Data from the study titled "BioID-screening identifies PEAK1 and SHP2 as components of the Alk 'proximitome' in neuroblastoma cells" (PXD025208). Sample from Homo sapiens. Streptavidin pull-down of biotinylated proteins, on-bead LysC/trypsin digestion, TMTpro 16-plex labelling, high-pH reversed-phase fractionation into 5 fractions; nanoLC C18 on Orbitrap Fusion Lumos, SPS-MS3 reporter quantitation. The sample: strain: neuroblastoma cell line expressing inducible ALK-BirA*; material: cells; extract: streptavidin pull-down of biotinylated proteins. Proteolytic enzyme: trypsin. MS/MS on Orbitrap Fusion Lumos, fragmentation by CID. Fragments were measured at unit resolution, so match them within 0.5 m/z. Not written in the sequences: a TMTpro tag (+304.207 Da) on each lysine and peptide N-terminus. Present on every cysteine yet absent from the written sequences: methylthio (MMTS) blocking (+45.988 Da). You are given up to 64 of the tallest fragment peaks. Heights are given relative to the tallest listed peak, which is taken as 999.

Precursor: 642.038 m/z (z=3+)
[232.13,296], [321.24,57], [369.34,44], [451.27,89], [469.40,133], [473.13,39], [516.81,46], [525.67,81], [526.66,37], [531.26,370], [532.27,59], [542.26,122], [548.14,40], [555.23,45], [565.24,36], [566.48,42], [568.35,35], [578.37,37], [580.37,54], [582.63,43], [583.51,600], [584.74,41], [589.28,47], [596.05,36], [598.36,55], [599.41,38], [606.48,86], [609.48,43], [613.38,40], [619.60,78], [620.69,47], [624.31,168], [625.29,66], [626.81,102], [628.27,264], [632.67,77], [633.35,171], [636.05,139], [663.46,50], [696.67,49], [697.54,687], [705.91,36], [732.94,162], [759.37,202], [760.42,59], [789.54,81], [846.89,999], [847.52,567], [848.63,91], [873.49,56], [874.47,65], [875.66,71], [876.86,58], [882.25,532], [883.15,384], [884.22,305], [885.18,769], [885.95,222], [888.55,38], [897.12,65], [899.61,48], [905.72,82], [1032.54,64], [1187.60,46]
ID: KAELDIDALN(+0.98)GR (confident, 99%)
Explained intensity: 45%
Cleavages seen: 9 of 11
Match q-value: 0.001
Taxon: Homo sapiens
Stretches of unproven order: A2-E3, I6-D7
Peaks accounted for:
m/z 232.13: y2 +GR
m/z 531.26: y5 +ALN(+0.98)
m/z 759.37: y7 +ID
m/z 874.47: y8 +D
m/z 1187.60: y11 +AEL
m/z 369.34: b1++ +K
m/z 469.40: b3++ +AE
m/z 525.67: b4++ +L
m/z 583.51: b5++ +D
m/z 697.54: b7++ +ID
m/z 732.94: b8++ +A
m/z 789.54: b9++ +L
m/z 846.89: b10++ +N(+0.98)
m/z 875.66: b11++ +G
m/z 628.27: y6-H2O
m/z 636.05: precursor-H2O+++
m/z 532.27: y5 iso1
m/z 760.42: y7 iso1